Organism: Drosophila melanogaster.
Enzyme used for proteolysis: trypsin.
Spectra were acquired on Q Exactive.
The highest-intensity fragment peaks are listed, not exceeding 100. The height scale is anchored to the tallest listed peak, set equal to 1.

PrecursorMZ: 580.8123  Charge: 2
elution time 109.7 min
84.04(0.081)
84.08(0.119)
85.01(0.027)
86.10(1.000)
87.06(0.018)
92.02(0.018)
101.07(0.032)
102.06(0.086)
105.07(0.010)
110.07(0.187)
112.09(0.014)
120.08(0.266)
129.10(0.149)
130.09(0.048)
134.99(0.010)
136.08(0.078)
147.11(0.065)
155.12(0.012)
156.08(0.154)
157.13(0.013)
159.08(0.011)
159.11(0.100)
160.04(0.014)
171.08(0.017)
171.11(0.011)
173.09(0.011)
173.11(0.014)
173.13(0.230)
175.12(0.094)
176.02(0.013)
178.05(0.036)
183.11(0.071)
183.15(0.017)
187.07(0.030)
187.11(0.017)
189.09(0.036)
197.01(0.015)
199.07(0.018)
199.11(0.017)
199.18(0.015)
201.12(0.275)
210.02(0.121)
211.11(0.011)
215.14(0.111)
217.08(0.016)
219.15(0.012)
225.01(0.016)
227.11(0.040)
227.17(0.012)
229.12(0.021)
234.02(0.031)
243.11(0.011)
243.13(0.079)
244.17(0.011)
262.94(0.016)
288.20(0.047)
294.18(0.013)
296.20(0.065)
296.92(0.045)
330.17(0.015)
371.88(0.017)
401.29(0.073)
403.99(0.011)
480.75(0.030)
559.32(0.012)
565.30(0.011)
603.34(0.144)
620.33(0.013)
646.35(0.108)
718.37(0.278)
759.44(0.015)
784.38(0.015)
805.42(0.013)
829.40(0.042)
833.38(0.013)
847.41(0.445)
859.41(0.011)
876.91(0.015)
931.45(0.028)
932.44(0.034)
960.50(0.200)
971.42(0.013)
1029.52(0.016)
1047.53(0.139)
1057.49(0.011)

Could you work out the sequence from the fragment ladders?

The precursor appears at m/z 580.8123 with charge 2+; its neutral mass is 1159.610 Da.

y series, C-terminal end first, starting from the mass of water plus a proton (19.018):
y1 175.12: +156.10 = R
y2 288.20: +113.08 = L/I
y3 401.29: +113.09 = L/I
y5 603.34: +202.05 = possibly D + S (order not shown)
y6 718.37: +115.03 = tentatively D
y7 847.41: +129.04 = E
y8 960.50: +113.09 = L/I
y9 1047.53: +87.03 = S
The whole peptide (MH+) lies 113.09 above the last y ion, matching L/I

What the steps support is LSLE<115.03><202.05>LLR; they leave the rest open. L = Leu or Ile.

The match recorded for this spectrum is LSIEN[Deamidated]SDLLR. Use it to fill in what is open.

The gap of 115.03 is N[Deamidated], calculated 115.027.
The gap of 202.05 is SD, calculated 202.059.
Calculated mass 1159.608 Da; observed 1159.610 Da.

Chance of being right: 99%
Peak annotations: 175.12 y1, 288.20 y2, 401.29 y3, 603.34 y5, 718.37 y6, 847.41 y7, 960.50 y8, 480.75 y8^2, 1047.53 y9, 201.12 b2, 829.40 y7-H2O, 1029.52 y9-H2O, 183.11 b2-H2O, 296.20 b3-H2O, 173.13 a2, 199.18 internal LL-CO, 215.14 internal IE-CO, 227.17 internal LL, 229.12 internal DL, 243.13 internal IE, 330.17 internal SIE, 84.04 E-H2O immonium, 86.10 L/I immonium, 102.06 E immonium, 112.09 R-NH3 immonium